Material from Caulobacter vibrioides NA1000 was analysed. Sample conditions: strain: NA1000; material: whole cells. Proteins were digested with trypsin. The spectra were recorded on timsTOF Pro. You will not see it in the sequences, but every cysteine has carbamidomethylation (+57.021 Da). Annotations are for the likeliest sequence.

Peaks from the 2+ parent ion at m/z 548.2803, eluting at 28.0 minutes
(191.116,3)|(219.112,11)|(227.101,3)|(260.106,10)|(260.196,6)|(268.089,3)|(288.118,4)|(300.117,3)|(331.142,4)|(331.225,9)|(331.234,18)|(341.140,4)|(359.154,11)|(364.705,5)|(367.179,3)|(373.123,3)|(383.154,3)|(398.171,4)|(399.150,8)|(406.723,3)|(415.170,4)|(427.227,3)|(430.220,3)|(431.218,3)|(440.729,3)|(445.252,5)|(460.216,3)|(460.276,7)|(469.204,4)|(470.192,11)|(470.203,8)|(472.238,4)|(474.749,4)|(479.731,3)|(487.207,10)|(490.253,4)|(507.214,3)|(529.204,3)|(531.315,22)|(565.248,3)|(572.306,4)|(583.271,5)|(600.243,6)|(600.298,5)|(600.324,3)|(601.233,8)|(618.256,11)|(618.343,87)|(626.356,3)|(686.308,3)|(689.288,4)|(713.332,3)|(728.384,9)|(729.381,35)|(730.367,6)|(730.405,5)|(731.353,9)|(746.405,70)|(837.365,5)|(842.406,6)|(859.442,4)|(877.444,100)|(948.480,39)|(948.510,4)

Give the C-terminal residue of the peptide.
Lysine, symbol K.

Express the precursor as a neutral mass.
The calculation (m/z − 1.00728) × 2 returns 1094.546 Da.

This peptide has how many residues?
The peptide has 10 residues.

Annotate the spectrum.
a(2) 191.116
b(2) 219.112
internal-MQ 260.106
y(2) 260.196
internal-SAE 288.118
internal-AMQ 331.142
y(3) 331.234
internal-SAEA 359.154
y(7)-H2O++ 364.705
y(8)-H2O++ 430.220
y(4) 460.276
y(9)++ 474.749
y(5) 531.315
b(5) 565.248
y(6)-H2O 600.324
y(6) 618.343
y(7)-H2O 728.384
y(7)-NH3 729.381
y(7) 746.405
y(8)-H2O 859.442
y(8) 877.444
y(9) 948.480

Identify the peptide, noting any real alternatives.
FAMQSAEAIK
Posterior probability: 0.99

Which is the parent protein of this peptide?
N-succinylarginine dihydrolase 1 (astB1, Q9AAL4), residues 226 to 235.